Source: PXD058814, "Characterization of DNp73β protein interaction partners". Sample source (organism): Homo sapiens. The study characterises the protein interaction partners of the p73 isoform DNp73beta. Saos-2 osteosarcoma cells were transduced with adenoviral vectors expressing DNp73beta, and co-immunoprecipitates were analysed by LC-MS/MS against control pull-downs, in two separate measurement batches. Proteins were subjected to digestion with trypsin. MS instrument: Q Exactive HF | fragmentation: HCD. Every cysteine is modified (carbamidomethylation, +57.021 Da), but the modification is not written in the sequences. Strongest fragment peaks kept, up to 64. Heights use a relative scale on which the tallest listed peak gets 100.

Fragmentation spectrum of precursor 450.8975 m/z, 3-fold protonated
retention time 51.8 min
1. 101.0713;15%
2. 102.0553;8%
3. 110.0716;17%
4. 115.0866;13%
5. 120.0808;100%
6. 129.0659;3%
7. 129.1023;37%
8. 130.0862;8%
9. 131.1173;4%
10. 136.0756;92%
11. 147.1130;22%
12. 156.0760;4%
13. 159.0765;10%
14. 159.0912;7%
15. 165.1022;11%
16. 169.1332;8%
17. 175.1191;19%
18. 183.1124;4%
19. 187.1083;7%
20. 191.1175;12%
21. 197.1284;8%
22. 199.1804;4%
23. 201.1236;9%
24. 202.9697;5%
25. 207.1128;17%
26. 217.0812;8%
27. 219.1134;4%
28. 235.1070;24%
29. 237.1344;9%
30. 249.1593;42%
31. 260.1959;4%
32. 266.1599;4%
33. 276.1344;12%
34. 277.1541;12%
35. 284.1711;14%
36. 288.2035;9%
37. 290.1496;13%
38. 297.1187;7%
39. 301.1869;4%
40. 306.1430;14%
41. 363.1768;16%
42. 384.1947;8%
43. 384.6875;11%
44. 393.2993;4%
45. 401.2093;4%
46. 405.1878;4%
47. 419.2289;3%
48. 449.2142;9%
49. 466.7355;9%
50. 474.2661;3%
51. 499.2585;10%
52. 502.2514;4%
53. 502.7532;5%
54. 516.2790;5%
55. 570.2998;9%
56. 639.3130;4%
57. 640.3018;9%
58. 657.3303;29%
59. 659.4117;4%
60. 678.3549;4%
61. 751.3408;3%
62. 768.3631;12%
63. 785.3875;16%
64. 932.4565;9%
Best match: LYAAGAGLCVAER (confidence 90%)
Modifications: only the fixed ones | Formula: C58H95N17O18S | Theoretical neutral mass: 1349.6762 Da | Mass error: -4.1 ppm | Explained intensity: 27% | Protein's organism: Homo sapiens | Neutral mass: 1349.671 Da
Assignments:
imm(Y): 136.08
a(2): 249.16
y(1): 175.12
internal YAA: 306.14
b(2): 277.15
y(9)^2+: 466.74
y(9): 932.46
imm(E): 102.06
y(10)^2+ isotope: 502.75
y(10)^2+: 502.25
y(4): 474.27
b(4): 419.23